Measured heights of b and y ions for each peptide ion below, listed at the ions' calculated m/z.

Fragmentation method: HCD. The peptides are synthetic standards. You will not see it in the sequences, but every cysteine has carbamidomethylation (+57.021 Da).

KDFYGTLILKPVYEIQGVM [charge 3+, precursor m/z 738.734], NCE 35
'150.058': 100 [y1]
'244.129': 12 [b2]
'249.127': 20 [y2]
'306.148': 5 [y3]
'391.198': 13 [b3]
'413.211': 2 [b7 2+]
'434.207': 5 [y4]
'469.753': 2 [b8 2+]
'554.261': 11 [b4]
'611.282': 7 [b5]
'638.869': 2 [b11 2+]
'688.403': 16 [b12 2+]
'712.330': 17 [b6]
'769.935': 14 [b13 2+]
'825.414': 44 [b7]
'834.456': 54 [b14 2+]
'890.998': 16 [b15 2+]
'938.498': 45 [b8]
'955.027': 4 [b16 2+]
'983.538': 12 [b17 2+]
'1051.582': 40 [b9]
'1179.677': 11 [b10]

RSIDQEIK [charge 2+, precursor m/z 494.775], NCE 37
'147.113': 40 [y1]
'236.629': 2 [b4 2+]
'244.140': 2 [b2]
'260.197': 19 [y2]
'300.659': 2 [b5 2+]
'357.224': 9 [b3]
'472.251': 70 [b4]
'517.298': 2 [y4]
'600.310': 48 [b5]
'729.353': 100 [b6]
'832.441': 2 [y7]
'842.437': 9 [b7]

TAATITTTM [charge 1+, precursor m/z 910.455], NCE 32
'150.058': 4 [y1]
'173.092': 60 [b2]
'244.129': 58 [b3]
'251.106': 36 [y2]
'345.177': 100 [b4]
'352.154': 6 [y3]
'453.201': 6 [y4]
'458.261': 23 [b5]
'559.309': 15 [b6]
'566.285': 2 [y5]

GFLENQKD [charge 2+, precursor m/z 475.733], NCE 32
'134.045': 29 [y1]
'205.097': 57 [b2]
'262.140': 54 [y2]
'318.181': 18 [b3]
'390.198': 13 [y3]
'504.241': 51 [y4]
'633.284': 82 [y5]
'689.325': 29 [b6]
'746.368': 100 [y6]

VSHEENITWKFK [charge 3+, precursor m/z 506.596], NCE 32
'147.113': 14 [y1]
'187.108': 8 [b2]
'291.630': 1 [b5 2+]
'294.181': 47 [y2]
'304.681': 6 [y4 2+]
'324.167': 13 [b3]
'348.651': 12 [b6 2+]
'355.205': 16 [y5 2+]
'405.193': 2 [b7 2+]
'411.747': 3 [y6 2+]
'422.276': 36 [y3]
'453.209': 16 [b4]
'455.717': 5 [b8 2+]
'468.769': 1 [y7 2+]
'582.252': 23 [b5]
'597.811': 4 [y9 2+]
'608.355': 73 [y4]
'666.341': 22 [y10 2+]
'696.295': 100 [b6]
'709.403': 88 [y5]
'709.857': 20 [y11 2+]
'809.379': 19 [b7]
'822.487': 6 [y6]
'910.427': 4 [b8]
'936.530': 3 [y7]
'1065.573': 4 [y8]
'1194.615': 6 [y9]

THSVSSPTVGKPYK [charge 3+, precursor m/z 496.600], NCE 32
'147.113': 16 [y1]
'239.114': 88 [b2]
'296.676': 4 [y5 2+]
'310.176': 10 [y2]
'326.146': 18 [b3]
'346.211': 11 [y6 2+]
'348.669': 5 [b7 2+]
'396.734': 2 [y7 2+]
'399.193': 5 [b8 2+]
'407.229': 99 [y3]
'425.214': 15 [b4]
'445.261': 49 [y8 2+]
'488.777': 8 [y9 2+]
'512.246': 12 [b5]
'532.293': 10 [y10 2+]
'535.324': 9 [y4]
'581.827': 3 [y11 2+]
'592.345': 100 [y5]
'599.278': 56 [b6]
'625.343': 14 [y12 2+]
'671.344': 5 [b13 2+]
'691.414': 73 [y6]
'693.872': 1 [y13 2+]
'696.331': 3 [b7]
'792.461': 44 [y7]
'797.379': 17 [b8]
'889.514': 28 [y8]
'896.447': 2 [b9]
'953.469': 2 [b10]
'976.546': 6 [y9]
'1063.578': 17 [y10]